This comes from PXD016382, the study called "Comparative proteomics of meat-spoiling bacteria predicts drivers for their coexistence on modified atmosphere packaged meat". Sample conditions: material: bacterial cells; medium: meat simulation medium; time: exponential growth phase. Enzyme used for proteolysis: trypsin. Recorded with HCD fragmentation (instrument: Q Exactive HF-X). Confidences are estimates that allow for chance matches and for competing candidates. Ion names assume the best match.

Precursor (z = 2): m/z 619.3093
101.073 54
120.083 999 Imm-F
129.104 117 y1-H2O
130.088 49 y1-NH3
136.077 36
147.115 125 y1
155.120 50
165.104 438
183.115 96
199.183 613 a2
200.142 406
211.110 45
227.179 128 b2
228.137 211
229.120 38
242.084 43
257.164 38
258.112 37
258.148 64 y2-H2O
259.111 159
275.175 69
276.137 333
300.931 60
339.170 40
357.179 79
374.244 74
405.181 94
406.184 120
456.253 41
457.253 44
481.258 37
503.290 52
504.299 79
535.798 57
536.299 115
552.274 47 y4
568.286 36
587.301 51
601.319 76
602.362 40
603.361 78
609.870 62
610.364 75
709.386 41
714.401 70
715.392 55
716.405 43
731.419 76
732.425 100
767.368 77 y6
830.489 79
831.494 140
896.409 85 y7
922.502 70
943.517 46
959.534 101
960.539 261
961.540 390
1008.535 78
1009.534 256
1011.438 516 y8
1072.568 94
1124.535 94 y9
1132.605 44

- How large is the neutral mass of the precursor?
  A neutral mass of 1236.604 Da follows from (m/z − 1.00728) × 2.

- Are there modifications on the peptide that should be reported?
  Nope.

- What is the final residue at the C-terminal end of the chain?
  Residue: lysine (K).

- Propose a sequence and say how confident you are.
  IIDETNFEEK (0.99)

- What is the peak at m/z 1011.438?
  It is y8 at m/z 1011.438: the last 8 residues (DETNFEEK), charge 1+.

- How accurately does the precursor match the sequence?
  theoretical_mz=619.3010; error=+13.4 ppm.

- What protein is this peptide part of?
  PTS sugar transporter subunit IIB (KII88_00430, A0AB35FW15, Leuconostoc gelidum), residues 89 to 98.